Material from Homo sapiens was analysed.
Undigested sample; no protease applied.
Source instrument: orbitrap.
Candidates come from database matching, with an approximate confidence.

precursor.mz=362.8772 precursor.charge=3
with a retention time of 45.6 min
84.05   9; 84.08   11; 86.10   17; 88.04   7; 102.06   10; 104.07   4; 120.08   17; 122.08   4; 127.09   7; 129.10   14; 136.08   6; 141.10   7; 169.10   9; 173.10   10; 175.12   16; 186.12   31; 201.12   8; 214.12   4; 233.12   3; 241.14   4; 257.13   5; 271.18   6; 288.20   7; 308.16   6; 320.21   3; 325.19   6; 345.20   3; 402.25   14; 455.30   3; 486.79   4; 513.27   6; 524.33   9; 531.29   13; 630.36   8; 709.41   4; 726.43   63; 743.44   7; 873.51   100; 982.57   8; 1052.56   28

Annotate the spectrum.
- 84.05: immonium Q-NH3
- 86.10: immonium L/I
- 120.08: immonium F
- 175.12: y1+
- 186.12: a2+
- 214.12: b2+
- 271.18: y4++
- 288.20: y2+
- 486.79: y8++
- 524.33: y4-NH3+
- 709.41: y6-NH3+
- 873.51: y7+

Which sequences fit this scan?
* NVFGQPRLR	99%

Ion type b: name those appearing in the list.
b2.

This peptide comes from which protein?
Signal-induced proliferation-associated 1-like protein 3 (SIPA1L3, O60292), residues 1485 to 1493.

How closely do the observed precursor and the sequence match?
The theoretical value, m/z 362.8771, yields a relative error of +0.3 ppm.